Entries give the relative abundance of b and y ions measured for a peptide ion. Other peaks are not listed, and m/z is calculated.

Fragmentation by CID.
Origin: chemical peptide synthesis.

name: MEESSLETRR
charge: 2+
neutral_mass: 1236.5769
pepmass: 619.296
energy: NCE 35
• (175.119,3) [y1]
• (261.090,15) [b2]
• (331.220,6) [y2]
• (337.701,2) [y5²⁺]
• (381.217,5) [y6²⁺]
• (390.133,11) [b3]
• (424.733,69) [y7²⁺]
• (432.268,28) [y3]
• (477.165,2) [b4]
• (489.254,100) [y8²⁺]
• (532.240,2) [b9²⁺]
• (553.775,12) [y9²⁺]
• (561.310,11) [y4]
• (564.197,4) [b5]
• (674.394,6) [y5]
• (677.281,3) [b6]
• (761.426,3) [y6]
• (806.324,6) [b7]
• (848.458,4) [y7]
• (907.371,3) [b8]
• (977.501,2) [y8]
• (1063.472,24) [b9]
END

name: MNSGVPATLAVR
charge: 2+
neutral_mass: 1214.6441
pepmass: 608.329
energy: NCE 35
• (246.091,3) [b2]
• (333.123,2) [b3]
• (345.224,2) [y3]
• (364.227,2) [y7²⁺]
• (390.144,1) [b4]
• (485.788,1) [y10²⁺]
• (489.213,24) [b5]
• (542.809,2) [y11²⁺]
• (559.356,2) [y5]
• (586.265,2) [b6]
• (727.446,100) [y7]
• (826.515,3) [y8]
• (871.434,1) [b9]
• (883.536,5) [y9]
• (970.568,9) [y10]
• (1041.540,1) [b11]
END

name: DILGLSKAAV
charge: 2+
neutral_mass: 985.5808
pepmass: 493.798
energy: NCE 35
• (189.123,12) [y2]
• (229.118,42) [b2]
• (260.160,4) [y3]
• (342.202,29) [b3]
• (364.221,2) [b7²⁺]
• (379.742,41) [y8²⁺]
• (388.255,17) [y4]
• (399.224,25) [b4]
• (435.258,57) [b9²⁺]
• (436.284,26) [y9²⁺]
• (475.287,68) [y5]
• (512.308,38) [b5]
• (588.372,17) [y6]
• (599.340,14) [b6]
• (645.393,77) [y7]
• (727.435,10) [b7]
• (758.477,61) [y8]
• (798.472,38) [b8]
• (869.509,100) [b9]
END

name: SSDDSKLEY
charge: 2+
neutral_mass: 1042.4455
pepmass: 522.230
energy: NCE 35
• (175.071,11) [b2]
• (182.081,37) [y1]
• (290.098,5) [b3]
• (311.124,4) [y2]
• (405.125,10) [b4]
• (424.208,4) [y3]
• (431.693,14) [b8²⁺]
• (435.198,4) [y7²⁺]
• (478.714,5) [y8²⁺]
• (492.157,5) [b5]
• (552.303,6) [y4]
• (620.252,6) [b6]
• (639.335,15) [y5]
• (733.336,15) [b7]
• (754.362,16) [y6]
• (862.379,100) [b8]
• (869.389,48) [y7]
• (956.421,2) [y8]
END

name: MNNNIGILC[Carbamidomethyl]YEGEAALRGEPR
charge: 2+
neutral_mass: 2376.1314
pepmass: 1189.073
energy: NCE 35
• (401.214,2) [y3]
• (458.236,15) [y4]
• (474.177,5) [b4]
• (528.283,6) [y10²⁺]
• (587.261,7) [b5]
• (592.805,8) [y11²⁺]
• (614.337,4) [y5]
• (644.282,2) [b6]
• (674.336,2) [y12²⁺]
• (727.421,7) [y6]
• (754.352,2) [y13²⁺]
• (757.366,3) [b7]
• (798.458,6) [y7]
• (810.894,11) [y14²⁺]
• (867.436,5) [y15²⁺]
• (869.495,46) [y8]
• (870.450,14) [b8]
• (895.946,26) [y16²⁺]
• (952.488,20) [y17²⁺]
• (960.459,15) [b17²⁺]
• (998.538,3) [y9]
• (1009.510,18) [y18²⁺]
• (1030.481,5) [b9]
• (1055.559,100) [y10]
• (1066.531,13) [y19²⁺]
• (1102.017,2) [b20²⁺]
• (1123.553,15) [y20²⁺]
• (1193.544,3) [b10]
• (1322.587,9) [b11]
• (1347.665,10) [y12]
• (1507.696,7) [y13]
• (1508.651,5) [b13]
• (1579.688,4) [b14]
• (1620.780,8) [y14]
• (1650.725,1) [b15]
• (1790.885,10) [y16]
• (1919.910,12) [b17]
• (1976.932,4) [b18]
END

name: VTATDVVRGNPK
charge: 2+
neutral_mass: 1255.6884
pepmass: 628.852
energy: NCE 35
• (201.123,6) [b2]
• (244.166,38) [y2]
• (272.160,1) [b3]
• (335.703,1) [y6²⁺]
• (358.208,1) [y3]
• (373.208,3) [b4]
• (385.238,9) [y7²⁺]
• (415.230,12) [y4]
• (442.751,6) [y8²⁺]
• (488.235,14) [b5]
• (493.275,23) [y9²⁺]
• (507.272,3) [b10²⁺]
• (528.793,71) [y10²⁺]
• (555.799,9) [b11²⁺]
• (571.331,22) [y5]
• (579.317,55) [y11²⁺]
• (587.304,10) [b6]
• (670.399,25) [y6]
• (686.372,4) [b7]
• (769.468,41) [y7]
• (842.473,12) [b8]
• (884.495,27) [y8]
• (899.495,3) [b9]
• (985.543,20) [y9]
• (1013.537,100) [b10]
• (1056.580,24) [y10]
• (1110.590,9) [b11]
• (1157.627,2) [y11]
END

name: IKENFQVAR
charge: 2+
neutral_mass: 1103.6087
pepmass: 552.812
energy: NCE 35
• (175.119,2) [y1]
• (242.186,10) [b2]
• (243.140,1) [b4²⁺]
• (246.156,5) [y2]
• (345.224,5) [y3]
• (371.229,9) [b3]
• (380.703,1) [b6²⁺]
• (465.756,2) [b8²⁺]
• (473.283,7) [y4]
• (485.272,2) [b4]
• (496.270,51) [y8²⁺]
• (620.352,8) [y5]
• (632.340,3) [b5]
• (734.394,22) [y6]
• (760.399,3) [b6]
• (859.467,3) [b7]
• (863.437,100) [y7]
• (930.504,5) [b8]
END

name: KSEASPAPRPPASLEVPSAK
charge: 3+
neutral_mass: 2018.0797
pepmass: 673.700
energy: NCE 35
• (218.150,1) [y2]
• (305.182,1) [y3]
• (402.235,17) [y4]
• (416.214,2) [b4]
• (462.749,4) [b9²⁺]
• (501.303,11) [y5]
• (503.246,5) [b5]
• (548.306,4) [y11²⁺]
• (630.346,2) [y6]
• (638.836,1) [b13²⁺]
• (695.378,2) [b14²⁺]
• (710.401,3) [y14²⁺]
• (758.928,73) [y15²⁺]
• (759.899,39) [b15²⁺]
• (802.444,30) [y16²⁺]
• (809.433,22) [b16²⁺]
• (830.462,2) [y8]
• (837.962,26) [y17²⁺]
• (901.499,3) [y9]
• (902.484,32) [y18²⁺]
• (924.490,2) [b9]
• (936.994,20) [b19²⁺]
• (946.000,100) [y19²⁺]
• (1095.604,4) [y11]
END

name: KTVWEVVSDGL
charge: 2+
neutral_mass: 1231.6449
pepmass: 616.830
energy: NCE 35
• (189.123,5) [y2]
• (304.150,6) [y3]
• (329.218,5) [b3]
• (391.182,30) [y4]
• (421.742,2) [b7²⁺]
• (490.251,30) [y5]
• (515.298,17) [b4]
• (522.772,5) [b9²⁺]
• (551.282,15) [b10²⁺]
• (589.319,24) [y6]
• (644.340,22) [b5]
• (718.362,10) [y7]
• (743.409,46) [b6]
• (842.477,100) [b7]
• (904.441,10) [y8]
• (929.509,18) [b8]
• (1003.509,2) [y9]
• (1044.536,18) [b9]
• (1101.557,12) [b10]
END

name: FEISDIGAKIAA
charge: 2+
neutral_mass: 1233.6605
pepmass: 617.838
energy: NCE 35
• (274.176,19) [y3]
• (277.118,49) [b2]
• (390.202,22) [b3]
• (402.271,28) [y4]
• (423.240,1) [y9²⁺]
• (473.308,18) [y5]
• (477.234,24) [b4]
• (479.782,13) [y10²⁺]
• (481.253,13) [b9²⁺]
• (530.330,100) [y6]
• (537.795,51) [b10²⁺]
• (544.303,19) [y11²⁺]
• (573.314,91) [b11²⁺]
• (592.261,59) [b5]
• (643.414,37) [y7]
• (705.345,51) [b6]
• (758.441,24) [y8]
• (762.367,17) [b7]
• (833.404,42) [b8]
• (845.473,77) [y9]
• (958.557,64) [y10]
• (961.499,58) [b9]
• (1074.583,90) [b10]
• (1087.599,4) [y11]
• (1145.620,5) [b11]
END

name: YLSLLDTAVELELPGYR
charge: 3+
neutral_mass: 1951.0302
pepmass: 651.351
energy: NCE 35
• (246.632,7) [y4²⁺]
• (277.155,2) [b2]
• (303.174,4) [y5²⁺]
• (338.182,1) [y2]
• (364.187,1) [b3]
• (367.695,1) [y6²⁺]
• (395.204,5) [y3]
• (424.237,8) [y7²⁺]
• (477.271,2) [b4]
• (492.257,100) [y4]
• (538.293,10) [y9²⁺]
• (573.811,2) [y10²⁺]
• (590.355,6) [b5]
• (605.341,31) [y5]
• (624.335,5) [y11²⁺]
• (681.849,2) [y12²⁺]
• (734.383,22) [y6]
• (738.391,2) [y13²⁺]
• (794.933,1) [y14²⁺]
• (806.429,2) [b7]
• (838.449,5) [y15²⁺]
• (847.467,7) [y7]
• (877.467,2) [b8]
• (976.535,5) [b9]
• (1105.578,3) [b10]
• (1347.704,3) [b12]
• (1460.788,1) [b13]
END

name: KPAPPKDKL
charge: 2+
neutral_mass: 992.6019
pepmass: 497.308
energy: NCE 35
• (226.155,20) [b2]
• (260.197,10) [y2]
• (297.192,7) [b3]
• (349.216,21) [y6²⁺]
• (367.713,10) [b7²⁺]
• (375.224,9) [y3]
• (384.734,3) [y7²⁺]
• (431.761,100) [b8²⁺]
• (433.261,58) [y8²⁺]
• (491.298,3) [b5]
• (600.372,8) [y5]
• (619.393,11) [b6]
• (697.424,62) [y6]
• (734.420,27) [b7]
• (768.461,25) [y7]
• (865.514,42) [y8]
END

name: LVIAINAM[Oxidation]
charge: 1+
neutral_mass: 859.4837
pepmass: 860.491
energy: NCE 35
• (326.244,7) [b3]
• (351.133,23) [y3]
• (397.281,48) [b4]
• (464.217,31) [y4]
• (510.365,50) [b5]
• (535.254,35) [y5]
• (624.408,34) [b6]
• (648.339,35) [y6]
• (695.445,100) [b7]
END

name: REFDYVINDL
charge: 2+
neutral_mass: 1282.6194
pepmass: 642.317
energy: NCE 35
• (247.129,10) [y2]
• (361.172,29) [y3]
• (405.693,3) [b6²⁺]
• (433.219,2) [b3]
• (462.235,14) [b7²⁺]
• (474.256,40) [y4]
• (519.256,6) [b8²⁺]
• (548.246,6) [b4]
• (573.324,13) [y5]
• (576.770,71) [b9²⁺]
• (711.310,23) [b5]
• (736.388,3) [y6]
• (810.378,100) [b6]
• (851.415,2) [y7]
• (923.462,88) [b7]
• (1037.505,23) [b8]
• (1152.532,10) [b9]
END